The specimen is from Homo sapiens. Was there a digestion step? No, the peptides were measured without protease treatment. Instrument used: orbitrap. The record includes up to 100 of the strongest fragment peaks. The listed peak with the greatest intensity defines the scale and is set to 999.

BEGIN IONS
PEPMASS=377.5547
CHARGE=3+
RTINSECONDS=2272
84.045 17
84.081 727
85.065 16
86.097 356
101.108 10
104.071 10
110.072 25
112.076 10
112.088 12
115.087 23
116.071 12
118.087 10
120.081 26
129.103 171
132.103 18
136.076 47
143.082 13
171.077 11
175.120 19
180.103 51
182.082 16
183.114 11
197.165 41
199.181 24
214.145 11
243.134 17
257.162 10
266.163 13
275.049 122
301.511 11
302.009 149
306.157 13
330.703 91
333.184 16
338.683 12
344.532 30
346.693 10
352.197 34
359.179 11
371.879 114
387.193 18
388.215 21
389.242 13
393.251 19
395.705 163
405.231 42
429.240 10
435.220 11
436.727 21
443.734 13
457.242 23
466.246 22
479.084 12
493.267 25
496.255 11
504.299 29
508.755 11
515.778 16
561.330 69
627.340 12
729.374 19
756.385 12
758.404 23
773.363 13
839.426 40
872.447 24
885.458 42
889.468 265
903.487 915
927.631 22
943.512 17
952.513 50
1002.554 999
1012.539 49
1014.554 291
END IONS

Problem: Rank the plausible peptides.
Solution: KLNDRVMRV (99%)

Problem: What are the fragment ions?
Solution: immonium K-NH3 (84.081); immonium L/I (86.097); a1 (101.108); immonium R-NH3 (112.088); y1 (118.087); y2-NH3 (257.162); y5++ (330.703); prec-NH3+++ (371.879); y6++ (388.215); y3 (405.231); b7++ (429.240); y7-NH3++ (436.727); y8-NH3++ (493.267); y4 (504.299); y6-NH3 (758.404); y7-NH3 (872.447); y7 (889.468); y8 (1002.554)